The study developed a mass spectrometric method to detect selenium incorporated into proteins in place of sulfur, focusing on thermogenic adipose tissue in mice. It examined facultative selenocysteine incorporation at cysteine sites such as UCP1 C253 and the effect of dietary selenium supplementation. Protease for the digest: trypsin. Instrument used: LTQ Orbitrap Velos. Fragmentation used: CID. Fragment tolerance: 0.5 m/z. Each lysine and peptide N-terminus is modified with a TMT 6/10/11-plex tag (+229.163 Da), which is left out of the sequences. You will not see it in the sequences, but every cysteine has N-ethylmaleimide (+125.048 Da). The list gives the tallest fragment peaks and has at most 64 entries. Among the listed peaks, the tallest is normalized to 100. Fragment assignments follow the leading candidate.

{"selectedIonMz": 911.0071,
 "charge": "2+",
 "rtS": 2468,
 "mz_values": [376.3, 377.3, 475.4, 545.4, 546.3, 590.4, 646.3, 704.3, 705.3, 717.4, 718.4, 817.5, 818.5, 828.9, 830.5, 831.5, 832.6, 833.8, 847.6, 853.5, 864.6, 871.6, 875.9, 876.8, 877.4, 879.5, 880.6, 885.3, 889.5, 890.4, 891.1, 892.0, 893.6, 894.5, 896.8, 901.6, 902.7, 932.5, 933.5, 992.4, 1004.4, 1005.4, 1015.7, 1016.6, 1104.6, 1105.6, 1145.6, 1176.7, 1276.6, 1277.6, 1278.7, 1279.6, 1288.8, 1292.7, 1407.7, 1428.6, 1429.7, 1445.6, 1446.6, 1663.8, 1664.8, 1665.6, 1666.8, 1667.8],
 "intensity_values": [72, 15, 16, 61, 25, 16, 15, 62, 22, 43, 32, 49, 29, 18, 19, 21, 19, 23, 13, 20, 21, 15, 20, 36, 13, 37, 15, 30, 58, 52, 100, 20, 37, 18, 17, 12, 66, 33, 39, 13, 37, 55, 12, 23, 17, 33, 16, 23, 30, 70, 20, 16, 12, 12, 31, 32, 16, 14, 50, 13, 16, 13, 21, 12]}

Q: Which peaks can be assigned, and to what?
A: 376.3 = y_1, 377.3 = y_1 13C, 545.4 = b_3, 546.3 = b_3 13C, 590.4 = y_3, 646.3 = b_4, 704.3 = y_4, 705.3 = y_4 13C, 717.4 = b_5, 817.5 = y_5, 818.5 = y_5 13C, 889.5 = b_7, 932.5 = y_6, 1004.4 = b_8, 1104.6 = y_8, 1276.6 = y_10, 1445.6 = b_12

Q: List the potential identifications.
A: SLDTAGDDINTIK, 99%

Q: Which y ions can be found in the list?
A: y1, y3, y4, y5, y6, y8 and y10.

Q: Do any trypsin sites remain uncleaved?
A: Count: 0.